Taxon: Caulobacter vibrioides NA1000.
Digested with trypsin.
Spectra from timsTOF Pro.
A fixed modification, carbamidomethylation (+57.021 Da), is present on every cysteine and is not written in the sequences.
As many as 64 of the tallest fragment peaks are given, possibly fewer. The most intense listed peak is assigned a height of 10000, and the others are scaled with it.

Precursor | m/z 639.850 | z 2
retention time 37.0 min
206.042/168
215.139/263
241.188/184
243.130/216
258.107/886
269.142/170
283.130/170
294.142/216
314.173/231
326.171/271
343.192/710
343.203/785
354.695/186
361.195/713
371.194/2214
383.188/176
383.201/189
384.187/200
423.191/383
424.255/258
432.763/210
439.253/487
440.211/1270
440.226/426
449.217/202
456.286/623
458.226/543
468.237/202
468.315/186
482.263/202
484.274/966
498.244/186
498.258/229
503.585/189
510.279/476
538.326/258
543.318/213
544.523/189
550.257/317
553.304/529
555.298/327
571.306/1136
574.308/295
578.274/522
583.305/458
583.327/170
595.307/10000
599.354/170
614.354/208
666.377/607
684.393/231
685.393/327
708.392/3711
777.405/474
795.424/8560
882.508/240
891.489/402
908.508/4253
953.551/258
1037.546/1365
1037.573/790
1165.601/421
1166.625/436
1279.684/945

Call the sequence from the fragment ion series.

The precursor has m/z 639.850 and charge 2+, which gives a neutral mass of 1277.685 Da.

Starting from water plus a proton (19.018), the y series reads from the C-terminus:
y2 361.195: +342.177 = possibly R + W
y3 498.258: +137.063 = H
y4 595.307: +97.049 = P
y5 708.392: +113.085 = L/I
y6 795.424: +87.032 = S
y7 908.508: +113.084 = L/I
y8 1037.546: +129.038 = E
y? 1165.601: +128.055 = possibly Q, or A + G
Step from the last y ion to MH+: 113.09 = L/I

b ions, from the N-terminus, starting at a proton (1.007):
b? 371.194: +370.187 = residues not identified by this step
b? 484.274: +113.080 = L/I
b? 571.306: +87.032 = S
b? 684.393: +113.087 = L/I

Putting the steps together: L<gap 128.055>ELSLPH<gap 342.177>. This is not a full sequence. Each L may be isoleucine.

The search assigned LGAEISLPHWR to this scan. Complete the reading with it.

GA accounts for the 128.055 gap (calc. 128.059).
WR accounts for the 342.177 gap (calc. 342.180).
Its calculated mass is 1277.688 Da, and the precursor gives 1277.685.

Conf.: 99%
Identified fragments: internal GAE at 258.107 | y5²⁺ at 354.695 | y2 at 361.195 | b4 at 371.194 | b5 at 484.274 | y3 at 498.258 | y8-H2O²⁺ at 510.279 | b6-H2O at 553.304 | b6 at 571.306 | y10-H2O²⁺ at 574.308 | y4-NH3 at 578.274 | y10²⁺ at 583.305 | y4 at 595.307 | b7-H2O at 666.377 | b7 at 684.393 | y5 at 708.392 | y6-H2O at 777.405 | y6 at 795.424 | y7-NH3 at 891.489 | y7 at 908.508 | y8 at 1037.546 | y10 at 1165.601